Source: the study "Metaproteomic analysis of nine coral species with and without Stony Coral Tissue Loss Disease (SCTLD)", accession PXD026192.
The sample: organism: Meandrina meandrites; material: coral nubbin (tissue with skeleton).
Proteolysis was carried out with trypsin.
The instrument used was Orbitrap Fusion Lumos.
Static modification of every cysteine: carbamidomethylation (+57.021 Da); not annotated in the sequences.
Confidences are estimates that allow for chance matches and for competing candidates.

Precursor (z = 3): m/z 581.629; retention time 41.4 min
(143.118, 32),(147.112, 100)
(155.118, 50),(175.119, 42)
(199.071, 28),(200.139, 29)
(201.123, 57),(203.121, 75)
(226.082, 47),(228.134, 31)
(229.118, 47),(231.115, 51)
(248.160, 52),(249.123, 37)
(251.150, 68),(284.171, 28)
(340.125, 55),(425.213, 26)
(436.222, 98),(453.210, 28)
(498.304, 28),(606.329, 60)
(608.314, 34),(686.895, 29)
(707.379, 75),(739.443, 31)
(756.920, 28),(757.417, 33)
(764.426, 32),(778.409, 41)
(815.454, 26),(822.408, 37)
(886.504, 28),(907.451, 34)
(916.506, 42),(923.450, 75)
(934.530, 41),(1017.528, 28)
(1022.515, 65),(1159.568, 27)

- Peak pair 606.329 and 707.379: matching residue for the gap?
  The interval measures 101.050 and matches threonine (T), residue mass 101.048.

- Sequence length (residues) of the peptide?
  Peptide length = 16 residues.

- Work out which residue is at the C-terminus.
  Lysine [K].

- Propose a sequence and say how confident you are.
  {"ENNILHVTDTGIGMTK": "very strong"}

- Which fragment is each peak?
  147.112 y1
200.139 internal NI-28
201.123 internal VT
226.082 b2-18
228.134 internal NI
248.160 y2
251.150 internal LH
340.125 b3-18
436.222 y4
453.210 b4-18
606.329 y6
707.379 y7
822.408 y8
923.450 y9
1022.515 y10
1159.568 y11

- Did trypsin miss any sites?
  No.